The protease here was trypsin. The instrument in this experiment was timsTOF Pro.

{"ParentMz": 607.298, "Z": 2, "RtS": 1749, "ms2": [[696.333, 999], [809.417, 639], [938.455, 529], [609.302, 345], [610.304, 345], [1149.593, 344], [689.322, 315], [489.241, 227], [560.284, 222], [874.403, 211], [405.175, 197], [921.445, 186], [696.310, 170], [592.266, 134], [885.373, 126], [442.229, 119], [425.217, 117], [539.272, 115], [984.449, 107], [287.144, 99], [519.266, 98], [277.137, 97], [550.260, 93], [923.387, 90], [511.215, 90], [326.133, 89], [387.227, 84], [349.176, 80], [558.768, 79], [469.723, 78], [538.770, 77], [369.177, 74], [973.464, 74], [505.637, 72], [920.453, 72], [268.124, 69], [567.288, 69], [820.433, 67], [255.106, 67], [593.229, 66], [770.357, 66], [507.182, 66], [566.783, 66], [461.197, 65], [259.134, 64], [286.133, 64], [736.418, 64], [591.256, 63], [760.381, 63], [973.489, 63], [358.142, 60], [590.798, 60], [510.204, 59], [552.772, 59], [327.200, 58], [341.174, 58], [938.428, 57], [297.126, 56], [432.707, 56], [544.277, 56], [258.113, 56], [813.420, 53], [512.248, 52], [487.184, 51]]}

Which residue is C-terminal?
Arginine, symbol R.

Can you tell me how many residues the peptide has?
Peptide length = 10 residues.

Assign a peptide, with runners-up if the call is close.
  M[Oxidation]KEISPSYSR (secure, 99%)

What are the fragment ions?
- 425.217: y3
- 512.248: y4
- 609.302: y5
- 696.333: y6
- 809.417: y7
- 920.453: y8-H2O
- 921.445: y8-NH3
- 938.455: y8

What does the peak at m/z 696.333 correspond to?
m/z 696.333: y6, the last 6 residues (SPSYSR), charge 1+.